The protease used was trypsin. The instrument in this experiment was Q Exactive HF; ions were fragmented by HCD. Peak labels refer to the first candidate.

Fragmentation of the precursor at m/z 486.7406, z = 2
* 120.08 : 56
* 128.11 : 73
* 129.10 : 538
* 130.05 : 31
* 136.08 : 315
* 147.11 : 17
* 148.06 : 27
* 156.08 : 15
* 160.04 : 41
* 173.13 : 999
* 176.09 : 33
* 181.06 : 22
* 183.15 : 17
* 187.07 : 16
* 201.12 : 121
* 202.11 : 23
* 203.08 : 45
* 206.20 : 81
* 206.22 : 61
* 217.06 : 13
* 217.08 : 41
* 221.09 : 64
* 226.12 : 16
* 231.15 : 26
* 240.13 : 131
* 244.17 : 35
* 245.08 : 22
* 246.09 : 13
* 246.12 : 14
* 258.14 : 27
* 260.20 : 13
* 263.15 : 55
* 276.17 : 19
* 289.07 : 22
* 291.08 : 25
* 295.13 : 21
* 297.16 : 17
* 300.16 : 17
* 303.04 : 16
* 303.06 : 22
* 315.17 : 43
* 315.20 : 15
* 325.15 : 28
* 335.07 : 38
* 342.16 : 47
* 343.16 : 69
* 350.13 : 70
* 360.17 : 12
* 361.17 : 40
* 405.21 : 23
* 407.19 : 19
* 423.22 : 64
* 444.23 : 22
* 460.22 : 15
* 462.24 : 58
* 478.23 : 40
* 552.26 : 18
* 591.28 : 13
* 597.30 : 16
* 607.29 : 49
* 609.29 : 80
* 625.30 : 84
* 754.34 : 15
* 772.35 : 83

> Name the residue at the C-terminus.
Residue: glutamate (E).

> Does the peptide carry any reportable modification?
No, none to report.

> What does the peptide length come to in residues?
8 residues.

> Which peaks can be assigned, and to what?
148.06 [y1 +E], 295.13 [y2 +F], 423.22 [y3 +K], 552.26 [y4 +E], 609.29 [y5 +G], 772.35 [y6 +Y], 201.12 [b2 +SI], 130.05 [y1-H2O], 405.21 [y3-H2O], 591.28 [y5-H2O], 754.34 [y6-H2O], 173.13 [a2], 187.07 [internal-GE], 221.09 [internal-YG], 240.13 [internal-EK-H2O], 258.14 [internal-EK], 276.17 [internal-KF], 297.16 [internal-GEK-H2O], 315.17 [internal-GEK], 350.13 [internal-YGE], 462.24 [internal-GEKF], 478.23 [internal-YGEK], 120.08 [immonium F], 136.08 [immonium Y]

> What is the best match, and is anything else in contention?
SIYGEKFE
Estimated confidence: secure, 99%